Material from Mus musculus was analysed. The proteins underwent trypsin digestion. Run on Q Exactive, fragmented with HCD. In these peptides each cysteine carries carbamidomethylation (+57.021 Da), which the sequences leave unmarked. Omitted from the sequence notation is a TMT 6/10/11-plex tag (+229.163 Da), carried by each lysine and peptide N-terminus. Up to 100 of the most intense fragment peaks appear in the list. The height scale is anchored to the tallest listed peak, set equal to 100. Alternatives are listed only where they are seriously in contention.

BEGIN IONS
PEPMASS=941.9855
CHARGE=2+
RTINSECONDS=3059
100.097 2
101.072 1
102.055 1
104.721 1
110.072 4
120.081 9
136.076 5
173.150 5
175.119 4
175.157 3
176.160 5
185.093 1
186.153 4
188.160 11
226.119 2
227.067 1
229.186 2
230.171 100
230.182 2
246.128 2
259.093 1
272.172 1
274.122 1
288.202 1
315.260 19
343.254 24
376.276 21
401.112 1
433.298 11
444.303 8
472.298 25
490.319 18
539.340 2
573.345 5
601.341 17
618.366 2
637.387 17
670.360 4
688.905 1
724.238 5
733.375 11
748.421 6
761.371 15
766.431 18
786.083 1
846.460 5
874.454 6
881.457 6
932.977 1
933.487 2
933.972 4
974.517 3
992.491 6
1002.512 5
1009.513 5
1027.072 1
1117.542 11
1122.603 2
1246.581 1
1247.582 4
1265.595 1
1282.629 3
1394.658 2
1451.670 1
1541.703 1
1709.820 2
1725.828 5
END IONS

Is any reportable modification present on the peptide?
No, there is none to report.

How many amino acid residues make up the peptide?
A total of 12 residues.

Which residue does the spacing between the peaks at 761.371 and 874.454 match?
The difference is 113.083, which corresponds to leucine or isoleucine (L/I), residue mass 113.084.

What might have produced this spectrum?
LEECIQDEFGGK (99%)

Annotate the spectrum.
101.07: imm. Q, 102.06: imm. E, 120.08: imm. F, 230.17: whole tag, 246.13: internal CI-CO, 259.09: internal EE, 274.12: internal CI, 315.26: a_1, 343.25: b_1, 376.28: y_1, 433.30: y_2, 444.30: a_2, 472.30: b_2, 490.32: y_3, 573.35: a_3, 601.34: b_3, 637.39: y_4, 733.38: a_4, 748.42: y_5-H2O, 761.37: b_4, 766.43: y_5, 846.46: a_5, 874.45: b_5, 881.46: y_6, 932.98: precursor-H2O++, 974.52: a_6, 992.49: y_7-NH3, 1002.51: b_6, 1009.51: y_7, 1117.54: b_7, 1122.60: y_8, 1246.58: b_8, 1265.60: y_9-NH3, 1282.63: y_9, 1394.66: y_10-NH3

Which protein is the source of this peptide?
Regulator of microtubule dynamics protein 2 (Rmdn2, Q8BSE0), residues 103 to 114.

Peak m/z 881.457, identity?
m/z 881.457 = y_6; the last 6 residues (DEFGGK), charge 1+.